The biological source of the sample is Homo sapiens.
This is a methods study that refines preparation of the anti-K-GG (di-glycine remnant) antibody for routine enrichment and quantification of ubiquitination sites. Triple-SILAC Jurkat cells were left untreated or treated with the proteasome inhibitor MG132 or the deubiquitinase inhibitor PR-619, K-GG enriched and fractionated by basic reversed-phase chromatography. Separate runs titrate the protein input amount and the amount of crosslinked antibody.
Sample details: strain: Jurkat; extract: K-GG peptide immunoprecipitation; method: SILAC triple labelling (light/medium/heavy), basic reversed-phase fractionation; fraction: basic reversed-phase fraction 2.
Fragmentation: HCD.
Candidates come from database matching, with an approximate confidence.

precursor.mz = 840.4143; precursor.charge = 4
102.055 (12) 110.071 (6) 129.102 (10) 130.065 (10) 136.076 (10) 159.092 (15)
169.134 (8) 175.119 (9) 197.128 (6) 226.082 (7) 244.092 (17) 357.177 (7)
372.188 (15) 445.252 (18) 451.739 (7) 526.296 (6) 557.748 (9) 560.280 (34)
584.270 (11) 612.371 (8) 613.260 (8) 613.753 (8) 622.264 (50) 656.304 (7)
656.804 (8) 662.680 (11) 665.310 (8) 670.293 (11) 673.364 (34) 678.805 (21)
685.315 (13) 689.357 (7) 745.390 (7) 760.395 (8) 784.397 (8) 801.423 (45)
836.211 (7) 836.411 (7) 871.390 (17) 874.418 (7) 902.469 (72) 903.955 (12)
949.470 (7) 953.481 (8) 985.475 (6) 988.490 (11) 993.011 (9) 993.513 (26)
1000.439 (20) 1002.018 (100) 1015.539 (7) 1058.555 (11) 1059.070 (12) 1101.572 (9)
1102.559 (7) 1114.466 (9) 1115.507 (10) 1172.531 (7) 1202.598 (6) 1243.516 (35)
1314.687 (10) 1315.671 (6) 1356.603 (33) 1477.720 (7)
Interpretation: KQDPDTWENELPVSKYANN[Deamidated]LTQLDNGVRI
Probability correct: 0.45
Competing matches: KQDPDTWENELPVSKYAN[Deamidated]NLTQLDNGVRI (0.35); KQDPDTWENELPVSKYANNLTQ[Deamidated]LDNGVRI (0.10)
The peaks do not settle the modification site.
Protein match: Ubiquitin carboxyl-terminal hydrolase 13 (USP13, Q92995)
Marked peaks under the best match: y18++ = 1002.02, b10++ = 622.26, b10+ = 1243.52, y6+ = 673.36, b11+ = 1356.60, y18-NH3++ = 993.51, b11++ = 678.81, b8+ = 1000.44, int(QD) = 244.09, b7+ = 871.39, imm. W = 159.09, b3+ = 372.19, b6+ = 685.32, imm. E = 102.06, y16++ = 903.96, b11-NH3++ = 670.29, y19++ = 1058.56, b5+ = 584.27, imm. Y = 136.08, y18-H2O++ = 993.01, b9++ = 557.75, b9+ = 1114.47, b10-H2O++ = 613.26, int(PV-CO) = 169.13, b10-NH3++ = 613.75, b26-H2O++ = 1477.72, y9+ = 1015.54, int(NEL) = 357.18, int(PV) = 197.13